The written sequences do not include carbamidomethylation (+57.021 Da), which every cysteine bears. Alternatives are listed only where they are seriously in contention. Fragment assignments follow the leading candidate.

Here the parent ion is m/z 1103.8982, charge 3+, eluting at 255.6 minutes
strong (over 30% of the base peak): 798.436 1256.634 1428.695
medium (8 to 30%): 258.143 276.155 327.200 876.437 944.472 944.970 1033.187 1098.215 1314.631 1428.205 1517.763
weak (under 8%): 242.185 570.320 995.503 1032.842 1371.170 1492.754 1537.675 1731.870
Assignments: y2 at 276.155 | y7 at 876.437 | y14 at 1731.870 | y16++ at 944.472 | y22++ at 1256.634 | y25++ at 1428.205 | b3 at 327.200 | b5 at 570.320 | b7 at 798.436 | b27++ at 1517.763 | y2-H2O at 258.143 | parent-NH3+++ at 1098.215 | LK internal at 242.185 | y16++ isotope at 944.970
Peptide call: NVLKDLDPELAVDGVWDNLEVVTRVEDEK (confidence 0.90)
Modified residues: none
Elemental formula: C145H233N37O51
Intensity explained: 73%
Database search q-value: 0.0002
Residues whose order the peaks leave open: N1-L3, L6-D7, P8-D13, G14-V15, W16-V22, T23-D27, E28-K29

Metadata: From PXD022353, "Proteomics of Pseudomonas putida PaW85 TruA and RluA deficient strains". In terms of species, the sample is from Pseudomonas putida KT2440. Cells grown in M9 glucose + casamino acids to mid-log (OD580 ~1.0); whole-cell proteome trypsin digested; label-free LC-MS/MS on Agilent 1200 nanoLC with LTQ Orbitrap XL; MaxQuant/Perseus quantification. Sample conditions: strain: PaW85 (KT2440 isogenic); material: whole cells; genotype: wild type; medium: M9 glucose + casamino acids; time: mid-log phase. Proteolysis was carried out with trypsin. The data come from LTQ Orbitrap XL.